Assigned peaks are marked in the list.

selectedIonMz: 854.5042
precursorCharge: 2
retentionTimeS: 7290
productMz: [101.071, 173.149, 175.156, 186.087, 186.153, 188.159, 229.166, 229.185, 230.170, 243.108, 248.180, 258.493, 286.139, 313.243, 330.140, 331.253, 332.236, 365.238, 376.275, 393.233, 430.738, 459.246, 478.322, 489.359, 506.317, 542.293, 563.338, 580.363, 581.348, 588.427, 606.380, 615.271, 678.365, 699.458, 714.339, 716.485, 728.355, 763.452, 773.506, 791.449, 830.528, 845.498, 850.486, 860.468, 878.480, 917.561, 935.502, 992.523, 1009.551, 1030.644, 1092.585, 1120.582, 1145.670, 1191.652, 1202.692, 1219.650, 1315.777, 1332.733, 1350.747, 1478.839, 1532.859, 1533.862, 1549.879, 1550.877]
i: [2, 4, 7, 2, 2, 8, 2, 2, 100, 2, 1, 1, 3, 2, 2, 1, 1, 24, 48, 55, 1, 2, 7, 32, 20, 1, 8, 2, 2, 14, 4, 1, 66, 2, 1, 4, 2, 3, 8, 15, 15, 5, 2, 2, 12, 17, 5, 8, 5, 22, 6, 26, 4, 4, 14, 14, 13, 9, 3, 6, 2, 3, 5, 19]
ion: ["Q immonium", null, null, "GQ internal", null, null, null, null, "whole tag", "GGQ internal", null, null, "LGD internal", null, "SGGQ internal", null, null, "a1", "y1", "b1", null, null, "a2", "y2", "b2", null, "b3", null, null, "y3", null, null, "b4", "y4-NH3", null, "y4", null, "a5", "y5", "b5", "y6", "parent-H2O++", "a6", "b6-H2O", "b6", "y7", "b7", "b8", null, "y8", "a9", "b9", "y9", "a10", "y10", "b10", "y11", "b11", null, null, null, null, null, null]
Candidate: (+229.16)-YLGDLSGGQVLK(+229.16) (prob. 0.99)
Mods: a TMT 6/10/11-plex tag on the N-terminus and a TMT 6/10/11-plex tag on K12
Theoretical neutral mass: 1706.9973 Da
Bond coverage: 11 of 11
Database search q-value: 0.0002
Protein match: Heme oxygenase 1 (Hmox1, P14901)
Protein's organism: Mus musculus
Order not shown by the fragments: none

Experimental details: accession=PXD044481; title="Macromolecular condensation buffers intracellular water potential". The sample under study is from Mus musculus. Experimental condition: material: primary lung fibroblasts; tmt channels: control, hypoosmotic, hyperosmotic, low temperature, high temperature (duplicates) mixed in one run. enzyme=trypsin. Mass spectrometer: Q Exactive. Fragmentation method: HCD.